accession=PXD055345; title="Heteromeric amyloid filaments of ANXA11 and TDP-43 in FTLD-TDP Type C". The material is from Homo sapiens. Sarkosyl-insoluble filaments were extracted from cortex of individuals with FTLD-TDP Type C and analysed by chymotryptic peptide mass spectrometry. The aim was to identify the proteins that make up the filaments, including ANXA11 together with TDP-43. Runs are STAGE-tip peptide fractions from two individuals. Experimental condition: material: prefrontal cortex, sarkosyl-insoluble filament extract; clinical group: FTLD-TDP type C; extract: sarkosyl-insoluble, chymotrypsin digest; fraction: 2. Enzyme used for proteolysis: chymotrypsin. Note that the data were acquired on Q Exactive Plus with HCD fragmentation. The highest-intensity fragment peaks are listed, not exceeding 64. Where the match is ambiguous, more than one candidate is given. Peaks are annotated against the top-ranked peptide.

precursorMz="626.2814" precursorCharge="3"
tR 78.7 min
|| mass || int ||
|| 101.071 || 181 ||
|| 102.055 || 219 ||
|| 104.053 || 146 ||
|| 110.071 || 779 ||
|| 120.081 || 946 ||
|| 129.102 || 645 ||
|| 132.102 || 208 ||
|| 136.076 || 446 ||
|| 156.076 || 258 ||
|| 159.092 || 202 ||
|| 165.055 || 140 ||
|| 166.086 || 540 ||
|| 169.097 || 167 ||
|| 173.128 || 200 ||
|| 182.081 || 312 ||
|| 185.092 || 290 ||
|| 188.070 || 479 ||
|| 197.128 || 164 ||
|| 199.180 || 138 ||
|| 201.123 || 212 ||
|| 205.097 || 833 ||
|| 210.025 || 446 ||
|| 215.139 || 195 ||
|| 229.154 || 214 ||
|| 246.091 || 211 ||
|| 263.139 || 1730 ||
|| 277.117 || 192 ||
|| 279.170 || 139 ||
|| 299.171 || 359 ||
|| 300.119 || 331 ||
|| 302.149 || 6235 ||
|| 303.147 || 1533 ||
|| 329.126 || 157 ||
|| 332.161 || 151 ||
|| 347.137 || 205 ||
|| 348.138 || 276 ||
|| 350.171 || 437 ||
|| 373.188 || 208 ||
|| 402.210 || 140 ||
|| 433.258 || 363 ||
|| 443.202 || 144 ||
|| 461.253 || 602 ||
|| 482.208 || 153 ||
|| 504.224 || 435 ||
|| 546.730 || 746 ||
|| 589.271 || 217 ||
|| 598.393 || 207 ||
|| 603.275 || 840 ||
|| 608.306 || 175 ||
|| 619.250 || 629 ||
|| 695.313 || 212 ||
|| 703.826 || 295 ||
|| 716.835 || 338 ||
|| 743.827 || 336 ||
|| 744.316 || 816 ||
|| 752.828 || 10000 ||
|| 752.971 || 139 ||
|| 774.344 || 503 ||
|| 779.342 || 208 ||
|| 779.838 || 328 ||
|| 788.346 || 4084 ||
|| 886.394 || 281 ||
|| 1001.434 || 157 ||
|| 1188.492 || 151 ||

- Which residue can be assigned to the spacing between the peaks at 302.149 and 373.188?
  The two peaks differ by 71.039; this matches alanine (A), residue mass 71.037.

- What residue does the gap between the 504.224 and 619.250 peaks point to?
  The gap amounts to 115.026; the matching residue is aspartate (D) at residue mass 115.027.

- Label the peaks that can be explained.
  102.055 Imm-E; 104.053 Imm-M; 159.092 Imm-W; 169.097 internal AP; 185.092 internal PS; 205.097 y1; 300.119 internal PSD; 302.149 y2; 373.188 y3; 482.208 b8++; 504.224 b4; 546.730 b9++; 603.275 b10++; 619.250 b5; 695.313 b12++; 743.827 b13-H2O++; 744.316 b13-NH3++; 752.828 b13++; 779.342 b14-H2O++; 779.838 b14-NH3++; 788.346 b14++

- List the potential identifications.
  RTMDDMGREIPSDAPW
ID confidence: 0.99
Other contenders: none